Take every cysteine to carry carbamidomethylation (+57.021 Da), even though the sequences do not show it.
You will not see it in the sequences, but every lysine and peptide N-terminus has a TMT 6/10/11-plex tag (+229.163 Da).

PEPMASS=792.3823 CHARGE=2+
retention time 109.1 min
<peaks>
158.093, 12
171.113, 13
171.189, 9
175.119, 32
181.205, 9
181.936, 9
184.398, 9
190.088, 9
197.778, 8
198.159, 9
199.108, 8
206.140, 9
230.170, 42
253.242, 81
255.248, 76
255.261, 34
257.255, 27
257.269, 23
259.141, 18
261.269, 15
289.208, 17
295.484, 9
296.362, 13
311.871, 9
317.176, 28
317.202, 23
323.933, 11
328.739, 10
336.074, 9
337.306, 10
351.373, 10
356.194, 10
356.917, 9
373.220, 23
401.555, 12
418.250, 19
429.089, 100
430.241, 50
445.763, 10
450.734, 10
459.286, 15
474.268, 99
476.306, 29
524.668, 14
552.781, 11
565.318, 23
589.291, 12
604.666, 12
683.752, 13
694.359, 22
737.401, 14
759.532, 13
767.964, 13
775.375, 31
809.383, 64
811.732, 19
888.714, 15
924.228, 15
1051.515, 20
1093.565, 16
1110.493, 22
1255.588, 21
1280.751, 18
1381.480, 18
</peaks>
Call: STFEDWDTPTR, confident, 99%
Modifications: only the fixed ones
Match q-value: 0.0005
Order taken from the database: P9-T10
Peak annotations: 175.119 (y1); 373.220 (y3); 474.268 (y4); 589.291 (y5); 775.375 (y6); 317.202 (b1); 418.250 (b2); 565.318 (b3); 694.359 (b4); 809.383 (b5); 1110.493 (b7); 158.093 (y1-NH3); 259.141 (y2-NH3); 356.194 (y3-NH3); 289.208 (a1); 230.170 (intact tag)

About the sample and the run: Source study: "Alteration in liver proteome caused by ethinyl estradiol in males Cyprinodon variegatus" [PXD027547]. Organism: Cyprinodon variegatus. Recorded for this sample: run type: fraction series; material: liver; sex: male; TMT mix: 5 ethinyl estradiol 100 ng/L pools and 5 solvent control (DMSO) pools; time: 7 days exposure. Enzymatic digestion was performed using trypsin. Instrument: LTQ Orbitrap Elite.